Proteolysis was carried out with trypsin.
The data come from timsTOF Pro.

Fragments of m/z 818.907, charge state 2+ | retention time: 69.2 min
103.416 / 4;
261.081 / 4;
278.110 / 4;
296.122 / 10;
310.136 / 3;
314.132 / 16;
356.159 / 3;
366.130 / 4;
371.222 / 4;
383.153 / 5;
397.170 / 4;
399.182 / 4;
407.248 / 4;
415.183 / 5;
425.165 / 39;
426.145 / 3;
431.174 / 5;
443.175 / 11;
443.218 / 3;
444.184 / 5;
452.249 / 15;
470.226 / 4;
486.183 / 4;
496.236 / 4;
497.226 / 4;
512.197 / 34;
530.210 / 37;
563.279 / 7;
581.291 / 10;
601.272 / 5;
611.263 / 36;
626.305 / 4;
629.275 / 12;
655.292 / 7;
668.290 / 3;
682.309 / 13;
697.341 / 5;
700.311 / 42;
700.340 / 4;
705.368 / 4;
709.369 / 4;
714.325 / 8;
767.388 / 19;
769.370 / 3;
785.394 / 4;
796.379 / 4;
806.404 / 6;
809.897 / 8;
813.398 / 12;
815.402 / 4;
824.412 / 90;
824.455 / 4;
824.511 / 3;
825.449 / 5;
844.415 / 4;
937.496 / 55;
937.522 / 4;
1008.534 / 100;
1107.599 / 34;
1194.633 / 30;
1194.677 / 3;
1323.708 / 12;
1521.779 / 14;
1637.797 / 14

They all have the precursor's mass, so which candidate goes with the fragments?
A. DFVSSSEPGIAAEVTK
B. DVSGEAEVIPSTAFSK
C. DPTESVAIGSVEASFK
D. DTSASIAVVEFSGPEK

Choice C, DPTESVAIGSVEASFK. b and y ions matched: 1 for A, 2 for B, 15 for C and 1 for D.

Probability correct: 99%
What each peak is: y4 452.249, y5 581.291, y7 767.388, y8 824.412, y9 937.496, y10 1008.534, y11 1107.599, y12 1194.633, y15 1521.779, b3 314.132, b4 443.175, b5 530.210, b6 629.275, b7 700.311, b8 813.398, y5-H2O 563.279, y8-H2O 806.404, b3-H2O 296.122, b4-H2O 425.165, b5-H2O 512.197, b6-H2O 611.263, a4 415.183, p-H2O²⁺ 809.897